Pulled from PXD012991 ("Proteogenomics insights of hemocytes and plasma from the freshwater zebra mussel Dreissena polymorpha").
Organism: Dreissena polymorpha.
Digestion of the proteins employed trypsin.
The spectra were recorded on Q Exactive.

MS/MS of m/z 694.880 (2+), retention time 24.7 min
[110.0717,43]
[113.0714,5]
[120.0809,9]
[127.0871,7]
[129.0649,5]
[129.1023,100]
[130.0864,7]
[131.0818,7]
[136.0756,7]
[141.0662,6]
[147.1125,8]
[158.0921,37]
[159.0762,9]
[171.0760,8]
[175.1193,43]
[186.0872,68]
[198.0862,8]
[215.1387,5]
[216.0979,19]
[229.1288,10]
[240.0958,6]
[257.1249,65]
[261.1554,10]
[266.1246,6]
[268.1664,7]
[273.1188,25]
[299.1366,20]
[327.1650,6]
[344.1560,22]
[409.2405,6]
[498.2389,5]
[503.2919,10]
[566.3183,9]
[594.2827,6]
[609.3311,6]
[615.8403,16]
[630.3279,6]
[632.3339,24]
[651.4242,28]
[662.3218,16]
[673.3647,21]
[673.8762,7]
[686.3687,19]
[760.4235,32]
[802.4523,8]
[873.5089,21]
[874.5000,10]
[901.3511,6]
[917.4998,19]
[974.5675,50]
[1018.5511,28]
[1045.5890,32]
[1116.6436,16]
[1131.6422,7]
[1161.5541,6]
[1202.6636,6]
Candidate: SANAATLKEVQTR
Certainty: 0.99
Mods: none
Theoretical neutral mass: 1387.7419 Da
Cleavages seen: 9 of 12
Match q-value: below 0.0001
Protein: Rho GTPase-activating protein 1 (DPMN_040948, A0A9D4CYK0)
Protein positions: 335-347
Species: Dreissena polymorpha
Peak identities:
* 131.0818 = a2
* 141.0662 = b2-H2O
* 158.0921 = y1-NH3
* 159.0762 = b2
* 175.1193 = y1
* 257.1249 = internal-ANA
* 273.1188 = b3
* 344.1560 = b4
* 498.2389 = b6-H2O
* 503.2919 = y4
* 615.8403 = y11++
* 632.3339 = y5
* 686.3687 = parent-NH3++
* 760.4235 = y6
* 873.5089 = y7
* 974.5675 = y8
* 1045.5890 = y9
* 1116.6436 = y10